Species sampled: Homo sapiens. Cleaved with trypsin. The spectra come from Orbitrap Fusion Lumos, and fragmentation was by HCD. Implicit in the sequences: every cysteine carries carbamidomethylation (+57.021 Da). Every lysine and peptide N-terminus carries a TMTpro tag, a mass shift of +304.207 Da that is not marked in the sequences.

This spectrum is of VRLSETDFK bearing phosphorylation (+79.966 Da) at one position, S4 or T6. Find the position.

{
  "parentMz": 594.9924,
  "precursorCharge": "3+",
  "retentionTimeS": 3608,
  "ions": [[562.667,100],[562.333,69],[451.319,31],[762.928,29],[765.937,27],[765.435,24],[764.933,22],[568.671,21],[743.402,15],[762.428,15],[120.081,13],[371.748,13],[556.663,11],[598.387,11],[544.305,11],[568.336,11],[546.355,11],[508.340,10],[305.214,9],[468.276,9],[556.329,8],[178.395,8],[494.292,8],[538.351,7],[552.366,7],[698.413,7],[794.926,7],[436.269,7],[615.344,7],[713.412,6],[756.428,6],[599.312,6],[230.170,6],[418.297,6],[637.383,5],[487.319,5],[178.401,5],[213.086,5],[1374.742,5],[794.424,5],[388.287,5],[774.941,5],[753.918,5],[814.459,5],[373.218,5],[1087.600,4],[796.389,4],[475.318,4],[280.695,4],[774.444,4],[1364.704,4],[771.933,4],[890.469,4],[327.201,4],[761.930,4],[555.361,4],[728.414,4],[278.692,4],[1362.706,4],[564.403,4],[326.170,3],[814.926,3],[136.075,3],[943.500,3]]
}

The site is S4, and the peptide is written VRLS[Phospho]ETDFK. Agreement with y4 at 814.459 and y5 at 943.500 is found for S4 but not for T6.

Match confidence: 99%
Matched peaks:
immonium F: 120.08
b2^2+: 280.70
cleaved tag: 305.21
b4-H3PO4^2+: 371.75
b5-H3PO4^2+: 436.27
y1: 451.32
b7-H3PO4^2+: 544.31
parent-H3PO4^3+: 562.33
parent-H3PO4^3+ iso1: 562.67
y2: 598.39
y3: 713.41
y4: 814.46
y5: 943.50
b7-H3PO4: 1087.60